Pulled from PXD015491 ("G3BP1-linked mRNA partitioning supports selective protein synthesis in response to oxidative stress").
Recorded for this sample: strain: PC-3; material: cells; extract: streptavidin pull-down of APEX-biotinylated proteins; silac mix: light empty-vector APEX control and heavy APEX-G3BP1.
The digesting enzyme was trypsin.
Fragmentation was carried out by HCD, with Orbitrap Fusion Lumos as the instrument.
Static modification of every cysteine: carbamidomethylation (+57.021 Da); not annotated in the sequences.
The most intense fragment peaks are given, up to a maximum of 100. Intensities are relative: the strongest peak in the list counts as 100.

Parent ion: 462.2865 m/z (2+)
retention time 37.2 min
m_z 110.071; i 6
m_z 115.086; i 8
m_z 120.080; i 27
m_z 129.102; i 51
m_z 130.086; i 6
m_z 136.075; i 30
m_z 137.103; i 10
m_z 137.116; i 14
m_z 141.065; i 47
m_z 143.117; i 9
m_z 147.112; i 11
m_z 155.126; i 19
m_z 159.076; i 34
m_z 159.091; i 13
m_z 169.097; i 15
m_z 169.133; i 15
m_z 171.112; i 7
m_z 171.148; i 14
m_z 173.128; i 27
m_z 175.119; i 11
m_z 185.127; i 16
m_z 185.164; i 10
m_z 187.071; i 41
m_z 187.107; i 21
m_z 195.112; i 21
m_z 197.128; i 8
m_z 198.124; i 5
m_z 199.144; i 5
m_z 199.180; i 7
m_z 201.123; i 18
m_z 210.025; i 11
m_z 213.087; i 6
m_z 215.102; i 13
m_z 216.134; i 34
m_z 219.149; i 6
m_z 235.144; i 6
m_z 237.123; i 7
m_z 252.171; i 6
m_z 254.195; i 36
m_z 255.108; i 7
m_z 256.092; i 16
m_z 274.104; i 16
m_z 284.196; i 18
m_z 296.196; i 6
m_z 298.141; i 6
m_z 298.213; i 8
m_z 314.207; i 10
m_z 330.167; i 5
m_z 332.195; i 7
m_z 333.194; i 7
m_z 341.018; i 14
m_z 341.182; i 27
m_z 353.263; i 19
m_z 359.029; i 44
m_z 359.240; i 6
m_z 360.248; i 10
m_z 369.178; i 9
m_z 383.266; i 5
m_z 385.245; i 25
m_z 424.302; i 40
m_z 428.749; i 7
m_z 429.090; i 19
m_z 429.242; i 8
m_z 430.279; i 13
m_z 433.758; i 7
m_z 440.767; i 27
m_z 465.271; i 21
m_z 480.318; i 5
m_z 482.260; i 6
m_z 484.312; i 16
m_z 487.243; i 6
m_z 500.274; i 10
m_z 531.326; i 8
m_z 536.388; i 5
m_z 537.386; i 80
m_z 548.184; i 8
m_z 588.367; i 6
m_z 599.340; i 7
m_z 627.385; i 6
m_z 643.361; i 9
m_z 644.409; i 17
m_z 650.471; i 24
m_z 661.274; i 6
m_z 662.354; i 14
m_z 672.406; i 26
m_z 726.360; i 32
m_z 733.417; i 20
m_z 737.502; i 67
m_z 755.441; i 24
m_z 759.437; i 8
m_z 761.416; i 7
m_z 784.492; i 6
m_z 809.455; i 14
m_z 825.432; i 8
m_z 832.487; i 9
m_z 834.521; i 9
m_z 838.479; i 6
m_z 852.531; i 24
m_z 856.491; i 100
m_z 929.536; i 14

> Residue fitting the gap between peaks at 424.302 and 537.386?
A residue mass of 113.084, that of leucine or isoleucine (L/I), matches the observed gap of 113.084.

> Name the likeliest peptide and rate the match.
ADSLLAVVK[Label:13C(6)15N(2)]
Confidence in the match: firm, 99%
Close rivals: none close

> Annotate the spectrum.
537.386: y5 | 737.502: y7 | 187.071: b2 | 424.302: y4 | 254.195: y2 | 159.076: a2 | 385.245: int SLLA | 650.471: y6 | 852.531: y8 | 353.263: y3 | 155.126: y1 | 284.196: int LAV | 256.092: b3-H2O | 274.104: b3 | 137.116: y1-H2O | 314.207: int SLL | 500.274: b5 | 360.248: y7-H2O^2+ | 369.178: b4-H2O | 834.521: y8-H2O | 298.213: int LLA | 296.196: int SLL-H2O | 482.260: b5-H2O | 383.266: int LAVV

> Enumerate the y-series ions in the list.
y1, y2, y3, y4, y5, y6, y7 and y8.